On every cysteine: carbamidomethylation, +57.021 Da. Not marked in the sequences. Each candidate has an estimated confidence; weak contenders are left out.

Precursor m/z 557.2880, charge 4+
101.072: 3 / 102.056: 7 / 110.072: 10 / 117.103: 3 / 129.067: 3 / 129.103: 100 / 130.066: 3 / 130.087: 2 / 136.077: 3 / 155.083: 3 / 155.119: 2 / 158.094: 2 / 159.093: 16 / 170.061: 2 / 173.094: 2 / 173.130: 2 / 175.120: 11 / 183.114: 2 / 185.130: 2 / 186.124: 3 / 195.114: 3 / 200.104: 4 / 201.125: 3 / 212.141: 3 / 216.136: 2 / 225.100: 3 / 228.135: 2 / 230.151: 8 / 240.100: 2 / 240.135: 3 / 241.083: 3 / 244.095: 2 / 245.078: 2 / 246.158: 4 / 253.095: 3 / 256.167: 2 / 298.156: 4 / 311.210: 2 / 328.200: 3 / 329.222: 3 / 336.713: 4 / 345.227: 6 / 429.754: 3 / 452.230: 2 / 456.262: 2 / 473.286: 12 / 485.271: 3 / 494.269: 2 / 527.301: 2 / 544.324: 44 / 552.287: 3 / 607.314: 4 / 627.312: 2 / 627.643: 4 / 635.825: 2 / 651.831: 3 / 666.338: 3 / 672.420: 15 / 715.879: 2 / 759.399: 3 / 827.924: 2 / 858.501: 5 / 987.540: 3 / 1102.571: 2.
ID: TKVQDHSKAEDEWKAQVAR, probability 99%
Modified residues: none | Formula: C95H152N30O32 | Calculated mass: 2225.1189 Da | Mass error: +1.8 ppm | Matched intensity: 55% | Cleavages seen: 15 of 18 | Organism: Homo sapiens | Observed mass: 2225.123 Da | Residues whose order the peaks leave open: T1-K2, Q4-D5, A9-E10
Assignments: 175.120 (y1); 246.158 (y2); 345.227 (y3); 473.286 (y4); 544.324 (y5); 672.420 (y6); 336.713 (y6^2); 858.501 (y7); 429.754 (y7^2); 987.540 (y8); 1102.571 (y9); 651.831 (y11^2); 715.879 (y12^2); 759.399 (y13^2); 827.924 (y14^2); 552.287 (y14^3); 666.338 (y17^3); 230.151 (b2); 329.222 (b3); 158.094 (y1-NH3); 328.200 (y3-NH3); 456.262 (y4-NH3); 527.301 (y5-NH3); 485.271 (y8-H2O^2); 212.141 (b2-H2O); 311.210 (b3-H2O); 200.104 (internal AQ); 216.136 (internal SK); 225.100 (internal HS); 228.135 (internal VQ); 244.095 (internal QD); 245.078 (internal ED); 253.095 (internal DH); 101.072 (immonium Q); 102.056 (immonium E); 110.072 (immonium H); 159.093 (immonium W)

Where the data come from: The analysed material came from Homo sapiens. The sample: material: peripheral blood mononuclear cells; treatment: untreated control; extract: nuclear proteins; method: Q Exactive LC-MS/MS. Peptides were generated by digestion with trypsin. The spectra were recorded with HCD fragmentation.